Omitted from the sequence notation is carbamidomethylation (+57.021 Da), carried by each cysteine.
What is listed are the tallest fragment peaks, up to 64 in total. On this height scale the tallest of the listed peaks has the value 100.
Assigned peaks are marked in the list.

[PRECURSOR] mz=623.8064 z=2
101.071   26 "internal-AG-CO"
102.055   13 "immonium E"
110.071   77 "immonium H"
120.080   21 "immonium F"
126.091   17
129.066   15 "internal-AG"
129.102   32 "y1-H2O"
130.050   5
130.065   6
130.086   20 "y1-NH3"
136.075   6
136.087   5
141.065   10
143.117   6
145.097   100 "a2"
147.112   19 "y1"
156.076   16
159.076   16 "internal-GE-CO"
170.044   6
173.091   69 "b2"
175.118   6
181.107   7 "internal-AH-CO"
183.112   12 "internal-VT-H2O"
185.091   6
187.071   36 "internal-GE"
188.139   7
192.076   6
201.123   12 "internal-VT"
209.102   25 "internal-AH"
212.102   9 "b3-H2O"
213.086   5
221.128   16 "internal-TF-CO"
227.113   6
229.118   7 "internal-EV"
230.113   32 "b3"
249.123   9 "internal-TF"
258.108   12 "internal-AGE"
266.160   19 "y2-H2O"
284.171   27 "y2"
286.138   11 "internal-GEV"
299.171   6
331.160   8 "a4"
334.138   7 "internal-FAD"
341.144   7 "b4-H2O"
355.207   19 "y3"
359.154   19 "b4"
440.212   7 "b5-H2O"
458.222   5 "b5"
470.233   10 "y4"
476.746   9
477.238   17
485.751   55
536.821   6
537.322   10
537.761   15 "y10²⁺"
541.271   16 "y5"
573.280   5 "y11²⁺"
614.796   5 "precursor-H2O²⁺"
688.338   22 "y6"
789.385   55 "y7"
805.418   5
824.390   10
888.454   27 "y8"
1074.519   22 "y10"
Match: TAGEVTFADAHK
Confidence in the match: confident
Also possible: n/a
Modifications: none; Formula: C54H83N15O19; Theoretical neutral mass: 1245.5990 Da; Precursor error: -0.6 ppm; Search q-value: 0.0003; Observed mass: 1245.598 Da; Stretches of unproven order: none

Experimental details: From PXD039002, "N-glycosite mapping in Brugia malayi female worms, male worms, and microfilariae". Taxonomy: Brugia malayi. The sample: material: microfilariae; time: microfilariae; treatment: PNGase F deglycosylation in 18O water; extract: total tryptic peptides (no enrichment). Digestion of the proteins employed trypsin. Mass spectrometer Q Exactive, fragmentation HCD.